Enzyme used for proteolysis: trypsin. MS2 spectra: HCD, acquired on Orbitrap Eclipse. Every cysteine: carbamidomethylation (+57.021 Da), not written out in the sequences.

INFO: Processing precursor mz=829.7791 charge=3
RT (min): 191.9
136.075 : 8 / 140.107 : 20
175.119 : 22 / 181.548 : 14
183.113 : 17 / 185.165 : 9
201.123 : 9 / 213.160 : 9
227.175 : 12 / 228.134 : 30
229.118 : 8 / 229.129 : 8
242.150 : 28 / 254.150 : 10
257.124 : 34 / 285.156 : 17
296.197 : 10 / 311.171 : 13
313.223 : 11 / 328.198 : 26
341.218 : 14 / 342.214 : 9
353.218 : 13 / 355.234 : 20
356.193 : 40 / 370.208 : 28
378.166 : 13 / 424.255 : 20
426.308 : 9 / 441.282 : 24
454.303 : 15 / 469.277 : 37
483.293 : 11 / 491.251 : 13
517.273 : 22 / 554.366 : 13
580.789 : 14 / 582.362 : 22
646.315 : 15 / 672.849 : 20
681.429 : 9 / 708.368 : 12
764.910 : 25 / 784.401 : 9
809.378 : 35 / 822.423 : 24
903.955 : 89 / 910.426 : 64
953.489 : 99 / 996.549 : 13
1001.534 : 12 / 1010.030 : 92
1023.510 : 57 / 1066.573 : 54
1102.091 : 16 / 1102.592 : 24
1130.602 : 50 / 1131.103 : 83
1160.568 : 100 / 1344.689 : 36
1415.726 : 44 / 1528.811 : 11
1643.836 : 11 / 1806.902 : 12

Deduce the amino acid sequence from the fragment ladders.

For the precursor at m/z 829.7791 in charge state 3+, the neutral mass is 2486.315 Da.

y ions: C-terminus first, starting mass water plus a proton (19.018):
y1 175.119: +156.101 = R
y ion 517.273: +342.154 = a gap, not read here
y ion 646.315: +129.042 = E
y ion 809.378: +163.063 = Y
y ion 910.426: +101.048 = T
y ion 1023.510: +113.084 = L/I
y ion 1160.568: +137.058 = H
y ion 1344.689: +184.121 = a gap that could be A + L/I
y ion 1415.726: +71.037 = A
y ion 1528.811: +113.085 = L/I
y ion 1643.836: +115.025 = D
y ion 1806.902: +163.066 = Y
Last y ion to whole peptide (MH+): 680.42 = a gap, not read here

The b ladder begins at 1.007 (a proton) and is read from the N-terminus:
b ion 228.134: +227.127 = a gap that could be A + R, or L/I + N, or Q + V
b ion 285.156: +57.022 = G
b ion 356.193: +71.037 = A
b ion 469.277: +113.084 = L/I
b ion 582.362: +113.085 = L/I
b ion 681.429: +99.067 = V

Putting the steps together: [227.127 Da]GALLVYDLA[184.121 Da]HLTYE[342.154 Da]R. This is not a full sequence. L stands for leucine or isoleucine, which have the same mass.

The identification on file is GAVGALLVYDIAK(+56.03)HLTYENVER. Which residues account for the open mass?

227.127 = GAV (calculated 227.127)
184.121 = K(+56.03) (calculated 184.121)
342.154 = NVE (calculated 342.154)
Its calculated mass is 2486.317 Da, and the precursor gives 2486.315.

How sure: probable
Ions assigned: 175.119 y1 | 517.273 y4 | 646.315 y5 | 809.378 y6 | 910.426 y7 | 1023.510 y8 | 1160.568 y9 | 580.789 y9^2 | 1344.689 y10 | 672.849 y10^2 | 1415.726 y11 | 708.368 y11^2 | 1528.811 y12 | 764.910 y12^2 | 1643.836 y13 | 822.423 y13^2 | 1806.902 y14 | 903.955 y14^2 | 953.489 y15^2 | 1010.030 y16^2 | 1066.573 y17^2 | 1102.091 y18^2 | 1130.602 y19^2 | 228.134 b3 | 285.156 b4 | 356.193 b5 | 469.277 b6 | 582.362 b7 | 681.429 b8 | 328.198 a5 | 441.282 a6 | 554.366 a7 | 185.165 internal-LV-CO | 201.123 internal-DI-CO | 213.160 internal-LV | 227.175 internal-LL | 229.118 internal-DI | 242.150 internal-GAL | 341.218 internal-VGAL | 355.234 internal-GALL | 378.166 internal-VYD | 491.251 internal-LVYD | 136.075 imm. Y | 1102.592 y18^2 13C | 1131.103 y19^2 13C